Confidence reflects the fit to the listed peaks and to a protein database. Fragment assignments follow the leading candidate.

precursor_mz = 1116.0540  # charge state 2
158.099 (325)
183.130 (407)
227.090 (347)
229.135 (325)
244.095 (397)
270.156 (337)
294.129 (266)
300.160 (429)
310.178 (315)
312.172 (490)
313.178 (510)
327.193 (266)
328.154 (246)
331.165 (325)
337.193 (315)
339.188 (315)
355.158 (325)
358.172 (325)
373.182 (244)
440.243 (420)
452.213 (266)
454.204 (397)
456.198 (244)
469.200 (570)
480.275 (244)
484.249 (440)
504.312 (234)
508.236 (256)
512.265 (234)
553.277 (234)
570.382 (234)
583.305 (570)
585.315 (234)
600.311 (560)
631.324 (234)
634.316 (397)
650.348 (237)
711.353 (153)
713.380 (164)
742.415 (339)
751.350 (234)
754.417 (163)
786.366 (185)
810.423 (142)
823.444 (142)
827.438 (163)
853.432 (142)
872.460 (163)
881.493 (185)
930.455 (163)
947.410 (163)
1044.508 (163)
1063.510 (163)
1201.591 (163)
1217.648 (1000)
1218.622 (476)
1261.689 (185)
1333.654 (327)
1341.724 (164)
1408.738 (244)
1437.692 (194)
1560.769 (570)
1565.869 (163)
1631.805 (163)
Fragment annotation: b5-H2O 469.200 | y5 600.311 | b8 786.366 | y7 827.438 | y9-NH3 1044.508 | y14 1560.769 | b16 1631.805
What it could be: {"TADQAIADLDGVSFNIPEQAR": "90%"}
PTMs: none
Precursor error: +3.1 ppm
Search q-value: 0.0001
Species: Corynebacterium glutamicum
Observed mass: 2230.093 Da
Order taken from the database: T1-A7, L9-F14, N15-I16, P17-R21

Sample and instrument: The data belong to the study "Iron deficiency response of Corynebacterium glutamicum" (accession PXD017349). Origin (species): Corynebacterium glutamicum ATCC 13032. The study examines how the soil bacterium Corynebacterium glutamicum adjusts its proteome to iron limitation during growth in glucose minimal medium. Wild-type cells were grown with regular (36 µM) or low (1 µM) iron in biological triplicates, with technical replicates, and harvested in late exponential phase. They were analysed by shotgun nanoLC-MS/MS and SWATH-MS quantification. The sample: strain: ATCC 13032; genotype: wild type; material: cells; medium: glucose minimal medium; time: late exponential phase; treatment: regular iron; dose: 36 µM iron. Proteolytic enzyme: trypsin. The experiment used TripleTOF 6600 as its mass spectrometer.